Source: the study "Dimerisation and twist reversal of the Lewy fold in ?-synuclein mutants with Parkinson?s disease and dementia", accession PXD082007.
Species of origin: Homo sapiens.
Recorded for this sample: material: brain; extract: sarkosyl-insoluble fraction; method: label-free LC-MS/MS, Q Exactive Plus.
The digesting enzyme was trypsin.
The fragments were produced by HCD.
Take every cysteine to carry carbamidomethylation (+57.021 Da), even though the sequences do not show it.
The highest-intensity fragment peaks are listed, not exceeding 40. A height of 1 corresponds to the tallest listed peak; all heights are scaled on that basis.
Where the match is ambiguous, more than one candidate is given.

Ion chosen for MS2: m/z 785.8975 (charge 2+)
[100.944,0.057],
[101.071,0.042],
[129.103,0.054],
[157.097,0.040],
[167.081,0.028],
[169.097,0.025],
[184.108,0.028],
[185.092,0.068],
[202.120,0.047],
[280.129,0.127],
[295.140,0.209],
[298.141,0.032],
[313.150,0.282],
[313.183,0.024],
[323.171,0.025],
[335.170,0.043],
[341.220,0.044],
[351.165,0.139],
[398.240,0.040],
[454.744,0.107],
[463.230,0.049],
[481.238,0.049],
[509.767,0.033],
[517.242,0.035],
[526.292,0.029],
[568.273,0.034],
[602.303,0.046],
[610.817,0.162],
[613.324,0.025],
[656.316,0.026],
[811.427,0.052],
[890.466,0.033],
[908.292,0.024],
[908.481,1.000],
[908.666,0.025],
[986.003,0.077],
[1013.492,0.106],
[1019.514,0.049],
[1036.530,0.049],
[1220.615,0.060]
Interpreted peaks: 101.071 Imm-Q, 129.103 y1-H2O, 157.097 internal PS-CO, 167.081 internal PS-H2O, 169.097 internal AP, 185.092 internal PS, 280.129 b3, 295.140 internal PSQ-H2O, 313.150 internal PSQ, 323.171 a4, 341.220 y3, 351.165 b4, 398.240 y4, 454.744 y9(2+), 481.238 internal PAPSQ, 509.767 y10-H2O(2+), 517.242 b6-H2O, 526.292 y5, 568.273 internal PPTSQG, 602.303 y12-NH3(2+), 610.817 y12(2+), 613.324 y6, 811.427 y8, 890.466 y9-H2O, 908.481 y9, 1019.514 y10-NH3, 1036.530 y10, 1220.615 y12
Proposed sequence: (-17.03)-QAPAPSQPPTSQGPPK
Estimated confidence: very high
Mods: cyclisation to pyroglutamate on the N-terminus; Theoretical neutral mass: 1569.7787 Da; Precursor error: +1.1 ppm; Bonds covered: 9 of 15; Measured neutral mass: 1569.780 Da; Order taken from the database: Q1-P3, P5-S6, P9-T10, P14-K16